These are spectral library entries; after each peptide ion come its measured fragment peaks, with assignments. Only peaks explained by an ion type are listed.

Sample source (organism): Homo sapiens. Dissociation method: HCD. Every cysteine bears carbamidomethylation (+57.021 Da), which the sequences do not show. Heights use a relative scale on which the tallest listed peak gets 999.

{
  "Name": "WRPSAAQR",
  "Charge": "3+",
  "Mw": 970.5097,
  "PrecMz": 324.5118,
  "productMz": [393.223, 374.215, 303.178, 175.119, 629.341, 326.161, 532.284, 159.092, 445.253, 286.150, 384.710, 527.273, 343.189, 318.835, 315.171, 158.094, 157.109, 212.114, 570.316, 509.258, 598.312, 112.087, 499.276, 384.218],
  "ab": [999, 459, 379, 334, 290, 281, 268, 246, 214, 199, 188, 158, 148, 91, 88, 80, 72, 69, 67, 65, 61, 51, 43, 37],
  "annotation": ["y7(2+)", "y3", "y2", "y1", "y6", "b2-NH3", "y5", "Imm-W", "y4", "y2-NH3", "y7-NH3(2+)", "b4", "b2", "precursor-NH3(3+)", "y6(2+)", "y1-NH3", "y1-H2O", "b3-NH3(2+)", "a5", "b4-H2O", "b5", "Imm-R-NH3", "a4", "y7-H2O(2+)"]
}
ID confidence: confident